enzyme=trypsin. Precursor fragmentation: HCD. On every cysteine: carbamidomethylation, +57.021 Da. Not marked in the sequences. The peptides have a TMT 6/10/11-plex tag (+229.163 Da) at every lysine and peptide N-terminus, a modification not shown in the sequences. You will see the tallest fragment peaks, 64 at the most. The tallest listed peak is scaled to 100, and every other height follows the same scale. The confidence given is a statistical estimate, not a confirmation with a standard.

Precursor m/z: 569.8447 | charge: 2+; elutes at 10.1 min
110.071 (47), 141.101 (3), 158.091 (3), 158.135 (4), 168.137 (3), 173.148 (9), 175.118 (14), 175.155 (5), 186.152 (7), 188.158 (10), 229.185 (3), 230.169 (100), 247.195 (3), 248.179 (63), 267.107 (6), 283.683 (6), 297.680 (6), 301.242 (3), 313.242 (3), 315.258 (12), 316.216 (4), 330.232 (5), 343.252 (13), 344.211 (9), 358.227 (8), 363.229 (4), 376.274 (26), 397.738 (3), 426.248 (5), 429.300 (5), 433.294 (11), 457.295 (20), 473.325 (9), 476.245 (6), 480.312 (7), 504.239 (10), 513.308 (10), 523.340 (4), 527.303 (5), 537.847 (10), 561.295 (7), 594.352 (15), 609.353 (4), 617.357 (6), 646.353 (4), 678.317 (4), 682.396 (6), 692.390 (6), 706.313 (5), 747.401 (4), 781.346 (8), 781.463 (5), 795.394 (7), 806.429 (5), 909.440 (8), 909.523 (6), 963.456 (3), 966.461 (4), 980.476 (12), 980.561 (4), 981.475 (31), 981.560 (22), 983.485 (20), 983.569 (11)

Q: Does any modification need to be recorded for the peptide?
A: No.

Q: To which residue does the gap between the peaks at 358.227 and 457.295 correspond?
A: They sit 99.068 apart, and that matches valine (V) (residue mass 99.068).

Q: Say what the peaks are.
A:
m/z 175.118: y1 +R
m/z 682.396: y6
m/z 781.463: y7 +V
m/z 358.227: b1 +Q
m/z 457.295: b2 +V
m/z 594.352: b3 +H
m/z 397.738: b5^2+ +IS
m/z 426.248: b6^2+ +G
m/z 158.091: y1-NH3
m/z 330.232: a1
m/z 429.300: a2
m/z 110.071: immonium H
m/z 230.169: intact tag

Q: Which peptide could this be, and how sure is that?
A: QVHISGIR [confident, 98%]

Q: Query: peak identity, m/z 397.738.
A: m/z 397.738 is labelled b5^2+, which refers to the first 5 residues (QVHIS), charge 2+.

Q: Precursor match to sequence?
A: Expected m/z 569.8483; deviation -6.4 ppm.

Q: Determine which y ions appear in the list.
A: y1, y6 and y7.

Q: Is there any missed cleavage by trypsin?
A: No missed cleavages.